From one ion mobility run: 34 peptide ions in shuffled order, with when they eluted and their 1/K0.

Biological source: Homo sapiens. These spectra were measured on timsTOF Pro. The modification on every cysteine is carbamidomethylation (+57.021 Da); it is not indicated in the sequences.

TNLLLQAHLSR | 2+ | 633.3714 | 21.1 min | 1.011
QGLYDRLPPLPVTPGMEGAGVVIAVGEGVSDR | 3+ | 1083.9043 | 41.7 min | 1.112
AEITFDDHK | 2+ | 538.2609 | 11.8 min | 0.886
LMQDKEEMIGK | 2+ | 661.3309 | 12.0 min | 1.016
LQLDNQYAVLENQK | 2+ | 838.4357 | 24.2 min | 1.106
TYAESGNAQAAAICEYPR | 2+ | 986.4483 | 18.5 min | 1.168
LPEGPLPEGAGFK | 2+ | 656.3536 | 23.7 min | 1.018
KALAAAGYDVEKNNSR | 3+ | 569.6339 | 10.2 min | 0.911
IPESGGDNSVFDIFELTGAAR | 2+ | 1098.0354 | 42.6 min | 1.267
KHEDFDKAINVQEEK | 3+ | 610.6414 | 11.7 min | 0.895
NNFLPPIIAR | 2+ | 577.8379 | 30.6 min | 0.897
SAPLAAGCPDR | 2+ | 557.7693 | 10.2 min | 0.878
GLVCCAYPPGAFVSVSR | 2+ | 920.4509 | 28.8 min | 1.150
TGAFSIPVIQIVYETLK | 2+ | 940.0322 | 47.2 min | 1.187
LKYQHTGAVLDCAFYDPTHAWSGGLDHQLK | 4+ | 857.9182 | 28.6 min | 1.095
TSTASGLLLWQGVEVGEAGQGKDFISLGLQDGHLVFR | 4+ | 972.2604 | 44.5 min | 1.228
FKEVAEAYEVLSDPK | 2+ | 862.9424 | 25.4 min | 1.160
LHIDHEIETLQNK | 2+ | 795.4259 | 17.3 min | 1.093
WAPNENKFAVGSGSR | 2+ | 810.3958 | 16.4 min | 1.065
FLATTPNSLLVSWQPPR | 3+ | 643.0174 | 37.3 min | 0.940
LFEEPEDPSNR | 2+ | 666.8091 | 15.5 min | 0.962
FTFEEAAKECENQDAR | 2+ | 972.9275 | 18.8 min | 1.200
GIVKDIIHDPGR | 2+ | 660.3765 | 15.6 min | 0.998
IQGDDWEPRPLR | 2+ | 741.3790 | 19.3 min | 1.031
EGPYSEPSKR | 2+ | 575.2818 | 7.3 min | 0.912
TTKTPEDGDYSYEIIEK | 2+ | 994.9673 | 19.4 min | 1.185
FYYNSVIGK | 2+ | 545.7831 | 21.1 min | 0.905
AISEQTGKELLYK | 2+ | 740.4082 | 17.1 min | 1.080
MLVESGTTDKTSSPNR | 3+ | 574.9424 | 16.0 min | 0.918
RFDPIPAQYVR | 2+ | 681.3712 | 21.7 min | 1.010
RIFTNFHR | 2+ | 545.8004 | 12.7 min | 0.921
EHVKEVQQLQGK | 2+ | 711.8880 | 8.2 min | 1.039
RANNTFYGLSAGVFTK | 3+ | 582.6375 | 27.4 min | 0.897
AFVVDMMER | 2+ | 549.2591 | 26.1 min | 0.903